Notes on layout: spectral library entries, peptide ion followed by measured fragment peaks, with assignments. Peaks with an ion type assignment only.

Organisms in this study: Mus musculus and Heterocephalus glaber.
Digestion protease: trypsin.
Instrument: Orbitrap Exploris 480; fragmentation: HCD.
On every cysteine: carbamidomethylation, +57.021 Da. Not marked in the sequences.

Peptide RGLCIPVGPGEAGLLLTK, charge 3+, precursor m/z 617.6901
(129.103,30.1) <y1-H2O>
(147.113,15.7) <y1>
(248.160,15.4) <y2>
(349.193,13.7) <b6 2+>
(487.245,46.9) <b4>
(499.800,43.5) <y10 2+>
(572.332,59.2) <a5>
(600.330,100.0) <b5>
(644.433,29.9) <y6>
(715.478,40.6) <y7>
(768.457,58.3) <a7>
(796.442,37.1) <b7>
(844.507,16.8) <y8>
(853.473,43.6) <b8>
(901.535,44.1) <y9>
(998.588,32.6) <y10>
(1055.619,43.9) <y11>
Assignment confidence: 99%

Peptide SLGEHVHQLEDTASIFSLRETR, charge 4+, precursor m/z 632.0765
(110.072,18.5) <imm(H)>
(120.081,26.4) <imm(F)>
(173.129,100.0) <a2>
(175.120,12.7) <y1>
(201.123,23.7) <b2>
(237.135,8.7) <internal-HV>
(276.167,22.6) <y2>
(324.131,27.6) <internal-GEH>
(423.199,15.3) <internal-GEHV>
(444.722,26.7) <b8 2+>
(590.330,14.8) <y10 2+>
(623.312,15.2) <b6>
(640.856,32.7) <y11 2+>
(698.362,39.9) <y12 2+>
(713.698,17.1) <y18 3+>
(753.880,8.9) <y13-H2O 2+>
(760.370,16.6) <b7>
(762.890,65.0) <y13 2+>
(775.732,56.2) <y20 3+>
(819.428,34.8) <y14 2+>
(874.949,13.3) <y15-NH3 2+>
(883.459,30.6) <y15 2+>
(891.469,9.7) <y7-NH3>
(942.982,11.0) <y16-H2O 2+>
(951.989,60.0) <y16 2+>
(1001.534,12.0) <b9>
Assignment confidence: 99%

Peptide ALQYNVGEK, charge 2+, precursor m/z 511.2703
(157.134,100.0) <a2>
(185.129,57.6) <b2>
(333.177,63.8) <y3>
(410.202,60.3) <y7-H2O 2+>
(432.244,30.0) <y4>
(546.288,60.9) <y5>
(709.355,60.6) <y6>
(820.379,55.7) <y7-NH3>
(837.411,42.4) <y7>
Assignment confidence: 99%

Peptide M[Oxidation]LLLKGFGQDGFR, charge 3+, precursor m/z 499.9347
(120.081,25.9) <imm(F)>
(175.119,17.6) <y1>
(199.181,26.7) <internal-LL-CO>
(227.176,13.8) <internal-LL>
(233.132,65.1) <a2>
(310.211,13.6) <b3-CH4SO>
(374.209,11.4) <b3>
(379.211,62.6) <y3>
(478.603,22.0) <prec-CH4SO 3+>
(494.238,38.6) <y4>
(497.746,23.1) <y9-NH3 2+>
(506.257,61.3) <y9 2+>
(679.308,48.7) <y6>
(826.387,23.6) <y7>
(883.407,100.0) <y8>
(1011.501,27.8) <y9>
Assignment confidence: 99%